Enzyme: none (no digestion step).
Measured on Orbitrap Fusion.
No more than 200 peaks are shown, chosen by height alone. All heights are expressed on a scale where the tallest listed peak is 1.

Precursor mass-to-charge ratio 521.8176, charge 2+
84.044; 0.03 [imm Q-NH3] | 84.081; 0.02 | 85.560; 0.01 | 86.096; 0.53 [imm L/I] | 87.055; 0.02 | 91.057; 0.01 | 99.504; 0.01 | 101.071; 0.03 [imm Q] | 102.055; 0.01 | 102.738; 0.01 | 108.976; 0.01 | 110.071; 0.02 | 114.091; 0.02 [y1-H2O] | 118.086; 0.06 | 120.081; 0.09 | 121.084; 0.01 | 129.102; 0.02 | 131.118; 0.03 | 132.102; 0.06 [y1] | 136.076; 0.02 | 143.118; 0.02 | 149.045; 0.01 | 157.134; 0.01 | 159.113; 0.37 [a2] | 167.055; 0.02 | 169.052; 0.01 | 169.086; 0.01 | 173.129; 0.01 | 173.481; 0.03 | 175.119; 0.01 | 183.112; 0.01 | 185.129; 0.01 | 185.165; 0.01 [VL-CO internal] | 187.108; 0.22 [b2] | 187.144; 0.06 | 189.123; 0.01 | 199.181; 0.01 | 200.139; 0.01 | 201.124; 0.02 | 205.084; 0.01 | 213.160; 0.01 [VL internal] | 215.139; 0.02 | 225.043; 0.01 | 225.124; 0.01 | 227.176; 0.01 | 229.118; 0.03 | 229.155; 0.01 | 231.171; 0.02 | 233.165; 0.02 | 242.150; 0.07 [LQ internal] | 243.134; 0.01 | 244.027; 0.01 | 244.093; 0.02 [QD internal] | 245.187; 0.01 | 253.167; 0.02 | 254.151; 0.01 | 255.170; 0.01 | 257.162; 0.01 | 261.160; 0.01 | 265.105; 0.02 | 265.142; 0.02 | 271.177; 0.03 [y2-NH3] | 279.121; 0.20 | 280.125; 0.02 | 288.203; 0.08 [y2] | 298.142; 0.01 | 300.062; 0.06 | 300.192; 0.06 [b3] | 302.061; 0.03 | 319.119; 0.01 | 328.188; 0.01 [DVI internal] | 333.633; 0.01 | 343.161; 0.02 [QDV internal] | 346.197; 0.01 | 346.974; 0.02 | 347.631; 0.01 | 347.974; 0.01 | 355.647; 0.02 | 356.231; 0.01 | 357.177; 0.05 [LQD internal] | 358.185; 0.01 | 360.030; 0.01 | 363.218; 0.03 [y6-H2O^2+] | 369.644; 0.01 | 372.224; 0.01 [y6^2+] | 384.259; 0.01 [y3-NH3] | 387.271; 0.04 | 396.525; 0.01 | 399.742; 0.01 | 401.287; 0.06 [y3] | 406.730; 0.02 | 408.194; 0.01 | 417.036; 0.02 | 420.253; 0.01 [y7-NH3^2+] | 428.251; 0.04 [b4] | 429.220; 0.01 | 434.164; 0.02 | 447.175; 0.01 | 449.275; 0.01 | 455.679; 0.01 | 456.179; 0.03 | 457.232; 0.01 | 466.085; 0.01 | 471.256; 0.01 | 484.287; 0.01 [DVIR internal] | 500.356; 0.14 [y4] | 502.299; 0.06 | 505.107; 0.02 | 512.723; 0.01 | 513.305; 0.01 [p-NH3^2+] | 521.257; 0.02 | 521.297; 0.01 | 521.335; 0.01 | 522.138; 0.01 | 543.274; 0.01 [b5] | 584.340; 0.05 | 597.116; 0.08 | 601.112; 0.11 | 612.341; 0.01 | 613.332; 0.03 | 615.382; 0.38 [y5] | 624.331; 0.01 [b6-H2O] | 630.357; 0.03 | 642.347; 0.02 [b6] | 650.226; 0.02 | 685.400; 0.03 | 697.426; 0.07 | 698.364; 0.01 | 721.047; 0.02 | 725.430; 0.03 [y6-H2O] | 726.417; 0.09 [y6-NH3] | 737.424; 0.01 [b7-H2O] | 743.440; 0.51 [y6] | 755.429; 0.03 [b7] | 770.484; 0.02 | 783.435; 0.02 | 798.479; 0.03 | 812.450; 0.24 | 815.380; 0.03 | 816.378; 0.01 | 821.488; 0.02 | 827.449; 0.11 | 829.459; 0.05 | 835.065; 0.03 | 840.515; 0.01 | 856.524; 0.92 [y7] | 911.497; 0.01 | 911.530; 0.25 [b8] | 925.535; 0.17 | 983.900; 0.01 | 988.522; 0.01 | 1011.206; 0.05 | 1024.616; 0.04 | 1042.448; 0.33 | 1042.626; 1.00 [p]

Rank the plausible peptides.
1. SVLQDVIRI, probability 0.99

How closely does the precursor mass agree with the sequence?
We calculate m/z 521.8164, so the error is +2.3 ppm.

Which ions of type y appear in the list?
y1, y2, y3, y4, y5, y6 and y7.

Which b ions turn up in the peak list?
b2, b3, b4, b5, b6, b7 and b8.